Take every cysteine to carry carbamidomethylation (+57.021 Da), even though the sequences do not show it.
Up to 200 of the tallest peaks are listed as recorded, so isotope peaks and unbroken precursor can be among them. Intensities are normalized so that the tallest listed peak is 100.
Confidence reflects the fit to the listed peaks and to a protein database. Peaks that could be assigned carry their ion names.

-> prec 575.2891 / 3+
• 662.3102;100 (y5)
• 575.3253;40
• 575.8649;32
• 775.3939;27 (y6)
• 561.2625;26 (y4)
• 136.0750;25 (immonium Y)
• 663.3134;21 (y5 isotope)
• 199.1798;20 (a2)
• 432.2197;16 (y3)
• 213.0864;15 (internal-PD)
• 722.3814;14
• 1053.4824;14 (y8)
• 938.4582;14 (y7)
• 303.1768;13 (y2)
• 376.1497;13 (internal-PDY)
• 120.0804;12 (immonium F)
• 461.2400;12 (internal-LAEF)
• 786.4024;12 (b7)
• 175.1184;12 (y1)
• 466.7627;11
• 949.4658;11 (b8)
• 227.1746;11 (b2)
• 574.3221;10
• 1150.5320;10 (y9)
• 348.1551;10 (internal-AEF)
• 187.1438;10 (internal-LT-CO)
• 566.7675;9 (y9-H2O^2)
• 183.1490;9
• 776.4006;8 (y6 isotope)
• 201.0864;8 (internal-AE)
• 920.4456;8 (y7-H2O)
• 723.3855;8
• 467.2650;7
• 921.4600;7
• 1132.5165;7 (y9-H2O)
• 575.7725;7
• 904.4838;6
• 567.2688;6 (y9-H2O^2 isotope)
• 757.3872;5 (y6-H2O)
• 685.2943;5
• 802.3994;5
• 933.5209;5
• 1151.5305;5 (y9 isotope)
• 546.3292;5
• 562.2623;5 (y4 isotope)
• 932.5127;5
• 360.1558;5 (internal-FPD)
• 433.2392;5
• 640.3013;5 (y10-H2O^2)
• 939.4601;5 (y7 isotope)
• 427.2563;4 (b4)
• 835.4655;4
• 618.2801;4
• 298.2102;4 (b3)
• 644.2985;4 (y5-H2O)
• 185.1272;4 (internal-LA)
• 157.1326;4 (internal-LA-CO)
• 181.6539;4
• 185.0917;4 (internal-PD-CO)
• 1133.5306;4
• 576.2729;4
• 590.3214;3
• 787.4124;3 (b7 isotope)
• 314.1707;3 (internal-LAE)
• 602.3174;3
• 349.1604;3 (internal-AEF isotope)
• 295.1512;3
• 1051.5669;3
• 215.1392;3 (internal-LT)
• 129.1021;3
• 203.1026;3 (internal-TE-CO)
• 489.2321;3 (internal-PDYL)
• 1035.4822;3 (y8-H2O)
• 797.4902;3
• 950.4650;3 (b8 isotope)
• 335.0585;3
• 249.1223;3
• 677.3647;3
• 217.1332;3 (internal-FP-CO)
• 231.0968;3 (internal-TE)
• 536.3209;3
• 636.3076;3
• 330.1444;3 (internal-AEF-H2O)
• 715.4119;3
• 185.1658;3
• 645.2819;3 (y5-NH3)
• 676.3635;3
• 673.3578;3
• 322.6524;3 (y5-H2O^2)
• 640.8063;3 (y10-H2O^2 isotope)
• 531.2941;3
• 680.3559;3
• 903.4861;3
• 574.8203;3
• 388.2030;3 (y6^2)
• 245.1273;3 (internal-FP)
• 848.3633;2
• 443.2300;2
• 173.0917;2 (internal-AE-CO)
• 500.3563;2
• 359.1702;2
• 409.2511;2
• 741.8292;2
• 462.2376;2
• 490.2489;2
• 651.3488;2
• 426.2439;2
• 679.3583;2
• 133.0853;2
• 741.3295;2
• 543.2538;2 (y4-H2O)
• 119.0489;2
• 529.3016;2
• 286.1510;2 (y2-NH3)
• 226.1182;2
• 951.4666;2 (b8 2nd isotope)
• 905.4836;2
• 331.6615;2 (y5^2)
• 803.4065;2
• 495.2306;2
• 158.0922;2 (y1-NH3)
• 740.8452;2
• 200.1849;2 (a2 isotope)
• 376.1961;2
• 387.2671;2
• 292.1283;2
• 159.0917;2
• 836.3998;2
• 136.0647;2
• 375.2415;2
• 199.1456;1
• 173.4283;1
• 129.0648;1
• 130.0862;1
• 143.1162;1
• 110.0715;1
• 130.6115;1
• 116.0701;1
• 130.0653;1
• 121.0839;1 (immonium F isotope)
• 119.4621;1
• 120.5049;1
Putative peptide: ILAEFPDYLTEEQR 0.99
Mods: none
Bonds covered: 12 of 13
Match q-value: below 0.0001
Order not shown by the fragments: none

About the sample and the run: The sample was obtained from Mycobacterium tuberculosis H37Rv. Enzymatic digestion was performed using trypsin. Spectrometer: Orbitrap Eclipse.